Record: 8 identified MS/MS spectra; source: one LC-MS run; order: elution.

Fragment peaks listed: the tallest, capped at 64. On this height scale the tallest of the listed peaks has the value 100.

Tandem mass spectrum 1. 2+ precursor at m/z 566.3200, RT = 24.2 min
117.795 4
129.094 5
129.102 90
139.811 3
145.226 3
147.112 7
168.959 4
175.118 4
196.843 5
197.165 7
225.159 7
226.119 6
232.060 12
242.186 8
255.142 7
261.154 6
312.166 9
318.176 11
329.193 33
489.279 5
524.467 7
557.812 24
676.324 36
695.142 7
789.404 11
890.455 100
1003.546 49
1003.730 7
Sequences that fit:
1. KLTITQEGNK - very high
Assigned peaks:
117.795 4 unassigned
129.094 5 unassigned
129.102 90 y1-H2O
139.811 3 unassigned
145.226 3 unassigned
147.112 7 y1
168.959 4 unassigned
175.118 4 unassigned
196.843 5 unassigned
197.165 7 unassigned
225.159 7 b2-NH3
226.119 6 unassigned
232.060 12 unassigned
242.186 8 b2
255.142 7 unassigned
261.154 6 y2
312.166 9 unassigned
318.176 11 y3
329.193 33 unassigned
489.279 5 unassigned
524.467 7 unassigned
557.812 24 precursor-NH3 2+
676.324 36 y6
695.142 7 unassigned
789.404 11 y7
890.455 100 y8
1003.546 49 y9
1003.730 7 unassigned

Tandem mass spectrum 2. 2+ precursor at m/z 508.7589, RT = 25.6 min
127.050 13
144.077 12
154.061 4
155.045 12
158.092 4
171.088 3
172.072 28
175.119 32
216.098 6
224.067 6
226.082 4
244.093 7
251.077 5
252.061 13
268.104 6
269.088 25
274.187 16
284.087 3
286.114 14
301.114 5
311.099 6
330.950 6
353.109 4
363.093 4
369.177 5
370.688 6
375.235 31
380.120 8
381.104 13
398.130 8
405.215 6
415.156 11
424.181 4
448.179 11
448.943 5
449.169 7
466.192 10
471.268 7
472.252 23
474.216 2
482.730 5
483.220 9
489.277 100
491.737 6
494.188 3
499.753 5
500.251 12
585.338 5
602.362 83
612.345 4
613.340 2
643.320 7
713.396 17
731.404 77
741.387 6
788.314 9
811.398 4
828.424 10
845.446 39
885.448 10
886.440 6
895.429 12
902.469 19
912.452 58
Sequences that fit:
1. NGNELNTVR - very high
Assigned peaks:
127.050 13 unassigned
144.077 12 a2
154.061 4 b2-H2O
155.045 12 b2-NH3
158.092 4 y1-NH3
171.088 3 unassigned
172.072 28 b2
175.119 32 y1
216.098 6 internal-NT
224.067 6 unassigned
226.082 4 internal-NE-H2O
244.093 7 internal-NE
251.077 5 unassigned
252.061 13 unassigned
268.104 6 b3-H2O
269.088 25 b3-NH3
274.187 16 y2
284.087 3 unassigned
286.114 14 b3
301.114 5 internal-GNE
311.099 6 unassigned
330.950 6 unassigned
353.109 4 unassigned
363.093 4 unassigned
369.177 5 unassigned
370.688 6 unassigned
375.235 31 y3
380.120 8 unassigned
381.104 13 unassigned
398.130 8 b4-NH3
405.215 6 unassigned
415.156 11 b4
424.181 4 unassigned
448.179 11 unassigned
448.943 5 unassigned
449.169 7 unassigned
466.192 10 unassigned
471.268 7 y4-H2O
472.252 23 y4-NH3
474.216 2 unassigned
482.730 5 unassigned
483.220 9 unassigned
489.277 100 y4
491.737 6 unassigned
494.188 3 unassigned
499.753 5 precursor-H2O 2+
500.251 12 precursor-NH3 2+
585.338 5 y5-NH3
602.362 83 y5
612.345 4 unassigned
613.340 2 unassigned
643.320 7 unassigned
713.396 17 y6-H2O
731.404 77 y6
741.387 6 unassigned
788.314 9 unassigned
811.398 4 unassigned
828.424 10 y7-NH3
845.446 39 y7
885.448 10 y8-NH3
886.440 6 unassigned
895.429 12 unassigned
902.469 19 y8
912.452 58 unassigned

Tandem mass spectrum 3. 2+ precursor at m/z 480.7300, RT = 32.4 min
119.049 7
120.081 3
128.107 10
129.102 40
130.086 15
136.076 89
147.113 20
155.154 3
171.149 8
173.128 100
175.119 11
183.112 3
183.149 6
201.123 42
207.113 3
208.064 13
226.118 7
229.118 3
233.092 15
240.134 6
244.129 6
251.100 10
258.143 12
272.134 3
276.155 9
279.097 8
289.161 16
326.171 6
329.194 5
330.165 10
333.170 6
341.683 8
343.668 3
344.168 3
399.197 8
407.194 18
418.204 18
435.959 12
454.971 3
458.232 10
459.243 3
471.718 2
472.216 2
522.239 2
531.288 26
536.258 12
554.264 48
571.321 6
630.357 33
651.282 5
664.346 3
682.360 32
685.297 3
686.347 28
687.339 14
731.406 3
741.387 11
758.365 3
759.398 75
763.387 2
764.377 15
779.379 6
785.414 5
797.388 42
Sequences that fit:
1. YDKFMEK - very high
Assigned peaks:
119.049 7 unassigned
120.081 3 immonium F
128.107 10 unassigned
129.102 40 y1-H2O
130.086 15 y1-NH3
136.076 89 immonium Y
147.113 20 y1
155.154 3 unassigned
171.149 8 unassigned
173.128 100 unassigned
175.119 11 unassigned
183.112 3 unassigned
183.149 6 unassigned
201.123 42 unassigned
207.113 3 unassigned
208.064 13 unassigned
226.118 7 unassigned
229.118 3 unassigned
233.092 15 unassigned
240.134 6 unassigned
244.129 6 unassigned
251.100 10 a2
258.143 12 y2-H2O
272.134 3 unassigned
276.155 9 y2
279.097 8 b2
289.161 16 unassigned
326.171 6 unassigned
329.194 5 unassigned
330.165 10 unassigned
333.170 6 y5-NH3 2+
341.683 8 y5 2+
343.668 3 unassigned
344.168 3 unassigned
399.197 8 y6 2+
407.194 18 b3
418.204 18 unassigned
435.959 12 unassigned
454.971 3 unassigned
458.232 10 unassigned
459.243 3 unassigned
471.718 2 precursor-H2O 2+
472.216 2 precursor-NH3 2+
522.239 2 internal-DKFM
531.288 26 unassigned
536.258 12 unassigned
554.264 48 b4
571.321 6 unassigned
630.357 33 unassigned
651.282 5 unassigned
664.346 3 y5-H2O
682.360 32 y5
685.297 3 b5
686.347 28 unassigned
687.339 14 unassigned
731.406 3 unassigned
741.387 11 unassigned
758.365 3 unassigned
759.398 75 unassigned
763.387 2 unassigned
764.377 15 unassigned
779.379 6 y6-H2O
785.414 5 unassigned
797.388 42 y6

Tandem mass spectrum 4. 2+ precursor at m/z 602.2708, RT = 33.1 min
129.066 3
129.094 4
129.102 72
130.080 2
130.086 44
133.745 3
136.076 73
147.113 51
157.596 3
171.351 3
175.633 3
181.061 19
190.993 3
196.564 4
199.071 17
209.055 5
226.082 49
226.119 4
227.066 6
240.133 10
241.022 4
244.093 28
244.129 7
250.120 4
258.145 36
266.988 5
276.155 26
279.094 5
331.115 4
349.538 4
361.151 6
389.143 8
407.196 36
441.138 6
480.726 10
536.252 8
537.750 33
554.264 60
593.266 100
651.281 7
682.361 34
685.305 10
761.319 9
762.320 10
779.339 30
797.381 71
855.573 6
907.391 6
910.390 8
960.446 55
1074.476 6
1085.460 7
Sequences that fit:
1. ENYDKFMEK - very high
Assigned peaks:
129.066 3 unassigned
129.094 4 unassigned
129.102 72 y1-H2O
130.080 2 unassigned
130.086 44 y1-NH3
133.745 3 unassigned
136.076 73 immonium Y
147.113 51 y1
157.596 3 unassigned
171.351 3 unassigned
175.633 3 unassigned
181.061 19 unassigned
190.993 3 unassigned
196.564 4 unassigned
199.071 17 unassigned
209.055 5 unassigned
226.082 49 b2-H2O
226.119 4 unassigned
227.066 6 b2-NH3
240.133 10 unassigned
241.022 4 unassigned
244.093 28 b2
244.129 7 internal-DK
250.120 4 unassigned
258.145 36 y2-H2O
266.988 5 unassigned
276.155 26 y2
279.094 5 unassigned
331.115 4 unassigned
349.538 4 unassigned
361.151 6 unassigned
389.143 8 b3-H2O
407.196 36 y3
441.138 6 unassigned
480.726 10 y7 2+
536.252 8 y4-H2O
537.750 33 y8 2+
554.264 60 y4
593.266 100 precursor-H2O 2+
651.281 7 unassigned
682.361 34 y5
685.305 10 unassigned
761.319 9 unassigned
762.320 10 unassigned
779.339 30 b6-H2O
797.381 71 y6
855.573 6 unassigned
907.391 6 unassigned
910.390 8 unassigned
960.446 55 y7
1074.476 6 unassigned
1085.460 7 unassigned

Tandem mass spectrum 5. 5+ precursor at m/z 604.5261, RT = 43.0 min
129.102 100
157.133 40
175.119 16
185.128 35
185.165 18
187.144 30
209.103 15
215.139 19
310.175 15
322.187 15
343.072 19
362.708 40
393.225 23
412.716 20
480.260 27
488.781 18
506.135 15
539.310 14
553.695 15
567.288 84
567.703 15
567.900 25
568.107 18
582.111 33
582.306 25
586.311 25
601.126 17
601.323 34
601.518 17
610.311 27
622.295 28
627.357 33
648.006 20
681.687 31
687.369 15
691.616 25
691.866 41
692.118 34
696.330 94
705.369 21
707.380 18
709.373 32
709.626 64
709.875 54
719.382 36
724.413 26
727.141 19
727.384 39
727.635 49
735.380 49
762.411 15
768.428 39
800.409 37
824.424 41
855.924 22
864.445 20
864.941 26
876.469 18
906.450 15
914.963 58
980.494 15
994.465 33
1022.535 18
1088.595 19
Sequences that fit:
1. LAAHDNLKLTITQEGNKFTVKESSAFR - very high
Assigned peaks:
129.102 100 unassigned
157.133 40 a2
175.119 16 y1
185.128 35 b2
185.165 18 unassigned
187.144 30 internal-LT-CO
209.103 15 internal-AH
215.139 19 internal-LT
310.175 15 unassigned
322.187 15 y2
343.072 19 unassigned
362.708 40 unassigned
393.225 23 b4
412.716 20 y7 2+
480.260 27 y4
488.781 18 b9 2+
506.135 15 unassigned
539.310 14 b10 2+
553.695 15 unassigned
567.288 84 y5
567.703 15 y25 5+
567.900 25 y25 5+ isotope
568.107 18 unassigned
582.111 33 unassigned
582.306 25 unassigned
586.311 25 y10 2+
601.126 17 precursor-NH3 5+
601.323 34 precursor-NH3 5+ isotope
601.518 17 precursor-NH3 5+ 2nd isotope
610.311 27 y16 3+
622.295 28 b6
627.357 33 unassigned
648.006 20 y17 3+
681.687 31 y18 3+
687.369 15 unassigned
691.616 25 unassigned
691.866 41 unassigned
692.118 34 unassigned
696.330 94 y6
705.369 21 unassigned
707.380 18 y12 2+
709.373 32 unassigned
709.626 64 unassigned
709.875 54 unassigned
719.382 36 y19 3+
724.413 26 unassigned
727.141 19 unassigned
727.384 39 unassigned
727.635 49 unassigned
735.380 49 b7
762.411 15 unassigned
768.428 39 unassigned
800.409 37 y14 2+
824.424 41 y7
855.924 22 y15-NH3 2+
864.445 20 y15 2+
864.941 26 y15 2+ isotope
876.469 18 unassigned
906.450 15 y16-NH3 2+
914.963 58 y16 2+
980.494 15 unassigned
994.465 33 unassigned
1022.535 18 unassigned
1088.595 19 unassigned

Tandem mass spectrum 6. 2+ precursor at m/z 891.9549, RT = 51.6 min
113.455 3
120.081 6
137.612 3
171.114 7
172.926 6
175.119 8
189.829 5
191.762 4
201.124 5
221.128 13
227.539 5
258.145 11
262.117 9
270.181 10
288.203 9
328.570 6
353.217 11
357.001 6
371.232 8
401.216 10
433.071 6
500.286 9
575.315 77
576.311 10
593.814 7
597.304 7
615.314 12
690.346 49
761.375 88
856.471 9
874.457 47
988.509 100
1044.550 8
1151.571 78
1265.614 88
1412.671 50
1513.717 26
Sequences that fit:
1. LGVTFNYNLADGTELR - very high
Assigned peaks:
113.455 3 unassigned
120.081 6 immonium F
137.612 3 unassigned
171.114 7 b2
172.926 6 unassigned
175.119 8 y1
189.829 5 unassigned
191.762 4 unassigned
201.124 5 internal-VT
221.128 13 unassigned
227.539 5 unassigned
258.145 11 internal-GVT
262.117 9 internal-FN
270.181 10 b3
288.203 9 y2
328.570 6 unassigned
353.217 11 b4-H2O
357.001 6 unassigned
371.232 8 b4
401.216 10 unassigned
433.071 6 unassigned
500.286 9 b5-H2O
575.315 77 y5
576.311 10 unassigned
593.814 7 unassigned
597.304 7 unassigned
615.314 12 b6-NH3
690.346 49 y6
761.375 88 y7
856.471 9 unassigned
874.457 47 y8
988.509 100 y9
1044.550 8 unassigned
1151.571 78 y10
1265.614 88 b12
1412.671 50 y12
1513.717 26 y13

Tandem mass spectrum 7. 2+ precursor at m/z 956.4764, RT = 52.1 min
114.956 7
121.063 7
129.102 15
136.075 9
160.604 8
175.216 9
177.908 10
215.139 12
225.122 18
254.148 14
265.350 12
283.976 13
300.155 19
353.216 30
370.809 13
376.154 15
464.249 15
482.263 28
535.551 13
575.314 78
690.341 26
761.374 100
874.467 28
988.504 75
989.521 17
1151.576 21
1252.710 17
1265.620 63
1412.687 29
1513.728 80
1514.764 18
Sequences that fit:
1. ELGVTFNYNLADGTELR - very high
Assigned peaks:
114.956 7 unassigned
121.063 7 unassigned
129.102 15 unassigned
136.075 9 immonium Y
160.604 8 unassigned
175.216 9 unassigned
177.908 10 unassigned
215.139 12 a2
225.122 18 b2-H2O
254.148 14 unassigned
265.350 12 unassigned
283.976 13 unassigned
300.155 19 b3
353.216 30 unassigned
370.809 13 unassigned
376.154 15 unassigned
464.249 15 unassigned
482.263 28 b5-H2O
535.551 13 unassigned
575.314 78 y5
690.341 26 y6
761.374 100 b7
874.467 28 y8
988.504 75 y9
989.521 17 unassigned
1151.576 21 b10
1252.710 17 unassigned
1265.620 63 y11
1412.687 29 y12
1513.728 80 y13
1514.764 18 unassigned

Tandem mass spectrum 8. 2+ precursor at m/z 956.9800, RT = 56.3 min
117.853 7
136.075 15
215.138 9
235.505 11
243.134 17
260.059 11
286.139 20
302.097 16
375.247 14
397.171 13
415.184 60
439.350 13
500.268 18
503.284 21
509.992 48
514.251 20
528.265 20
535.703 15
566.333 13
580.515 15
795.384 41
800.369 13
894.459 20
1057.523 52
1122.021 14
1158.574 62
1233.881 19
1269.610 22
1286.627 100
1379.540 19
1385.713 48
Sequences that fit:
1. IGDELVQTYVYEGVEAK - very high
Assigned peaks:
117.853 7 unassigned
136.075 15 immonium Y
215.138 9 internal-EL-CO
235.505 11 unassigned
243.134 17 internal-EL
260.059 11 unassigned
286.139 20 b3
302.097 16 internal-GDE
375.247 14 unassigned
397.171 13 b4-H2O
415.184 60 b4
439.350 13 unassigned
500.268 18 unassigned
503.284 21 y5
509.992 48 unassigned
514.251 20 unassigned
528.265 20 b5
535.703 15 unassigned
566.333 13 unassigned
580.515 15 unassigned
795.384 41 y7
800.369 13 unassigned
894.459 20 y8
1057.523 52 y9
1122.021 14 unassigned
1158.574 62 y10
1233.881 19 unassigned
1269.610 22 y11-NH3
1286.627 100 y11
1379.540 19 unassigned
1385.713 48 y12

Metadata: This one is from Homo sapiens. Ions fragmented via HCD.